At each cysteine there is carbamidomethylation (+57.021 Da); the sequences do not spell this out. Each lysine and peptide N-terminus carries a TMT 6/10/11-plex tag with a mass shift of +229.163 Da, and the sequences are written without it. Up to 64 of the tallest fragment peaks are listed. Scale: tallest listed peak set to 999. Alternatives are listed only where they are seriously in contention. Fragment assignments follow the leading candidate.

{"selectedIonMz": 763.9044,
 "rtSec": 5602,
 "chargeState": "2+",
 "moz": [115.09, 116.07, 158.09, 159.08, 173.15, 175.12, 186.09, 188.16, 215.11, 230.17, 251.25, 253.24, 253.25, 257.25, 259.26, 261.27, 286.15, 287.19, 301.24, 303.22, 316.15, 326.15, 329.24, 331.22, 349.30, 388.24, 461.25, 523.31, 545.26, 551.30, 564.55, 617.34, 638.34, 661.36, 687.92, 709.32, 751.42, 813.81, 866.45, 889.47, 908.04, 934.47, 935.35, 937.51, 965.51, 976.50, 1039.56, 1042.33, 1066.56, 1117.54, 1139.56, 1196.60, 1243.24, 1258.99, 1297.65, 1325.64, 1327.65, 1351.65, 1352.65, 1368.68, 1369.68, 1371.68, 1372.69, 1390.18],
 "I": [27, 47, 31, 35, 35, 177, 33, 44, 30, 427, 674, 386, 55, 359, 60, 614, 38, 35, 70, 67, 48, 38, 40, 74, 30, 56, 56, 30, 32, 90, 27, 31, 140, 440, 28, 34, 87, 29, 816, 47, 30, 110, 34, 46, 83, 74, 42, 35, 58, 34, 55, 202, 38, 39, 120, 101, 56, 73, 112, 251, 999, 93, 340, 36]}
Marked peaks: y1+ (175.12), y4+ (461.25), y6+ (661.36), y8+ (889.47), y9+ (976.50), y10+ (1139.56), y11+ (1196.60), b1+ (331.22), b2+ (388.24), b3+ (551.30), b4+ (638.34), b5+ (751.42), b6+ (866.45), b7+ (965.51), b8+ (1066.56), y1-NH3+ (158.09), y2-NH3+ (286.15), y5-NH3+ (545.26), a1+ (303.22), a3+ (523.31), a7+ (937.51), int. SLD (316.15), whole tag (230.17)
Rank 1: TGYSLDVTTGQR
Posterior probability: 0.99
Chemical formula: C62[13C]4H108N17[15N]O23; Explained intensity: 37%; Cleavages seen: 9 of 11; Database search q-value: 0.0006; Source protein: Heterogeneous nuclear ribonucleoprotein R (MGAL_10B033442, A0A8B6EPK5); Protein's organism: Mytilus galloprovincialis; Measured neutral mass: 1525.794 Da; Order taken from the database: T9-Q11

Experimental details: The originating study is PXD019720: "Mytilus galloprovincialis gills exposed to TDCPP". Organism of origin: Mytilus galloprovincialis. Conditions of this sample: run type: fraction series; material: gills; mixed conditions: control, solvent control (acetone) and TDCPP 10 µg/L at 7 and 28 days; extract: high pH reversed-phase peptide fraction; fraction: fraction 3. Enzyme used for proteolysis: trypsin. Instrument of acquisition: LTQ Orbitrap Elite.